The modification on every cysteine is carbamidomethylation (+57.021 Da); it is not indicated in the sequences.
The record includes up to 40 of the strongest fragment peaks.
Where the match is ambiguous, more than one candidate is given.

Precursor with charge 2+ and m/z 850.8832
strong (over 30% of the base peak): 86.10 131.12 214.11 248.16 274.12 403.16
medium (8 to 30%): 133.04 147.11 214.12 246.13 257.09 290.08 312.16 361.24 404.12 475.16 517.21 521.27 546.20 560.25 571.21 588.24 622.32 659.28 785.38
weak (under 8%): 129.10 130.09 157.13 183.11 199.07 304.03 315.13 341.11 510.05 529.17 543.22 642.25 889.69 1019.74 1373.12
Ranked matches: {"ICENAAQEYTCITK": "99%"}
Calculated monoisotopic mass: 1699.7546 Da | Error: -1.6 ppm | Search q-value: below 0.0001 | Taxon: Cryptococcus neoformans
Peaks accounted for:
274.12: b2
86.10: Imm-L/I
248.16: y2
403.16: b3
588.24: b5
475.16: int. CENA
246.13: a2
147.11: y1
622.32: y5
521.27: y4
517.21: b4
290.08: int. CE
361.24: y3
571.21: b5-17
404.12: int. CEN
659.28: b6
785.38: y6
133.04: Imm-C(cam)
560.25: a5
642.25: b6-17
130.09: y1-17
129.10: y1-18
315.13: int. ENA

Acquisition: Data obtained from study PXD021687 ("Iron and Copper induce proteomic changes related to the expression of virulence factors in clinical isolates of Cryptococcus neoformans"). Taxonomy: Cryptococcus neoformans VNI. Sample conditions: strain: clinical isolate 2807 (VNI); material: cytoplasmic protein extract of yeast cells; medium: minimal medium. The sample was digested using trypsin. Spectrometer: Q Exactive HF.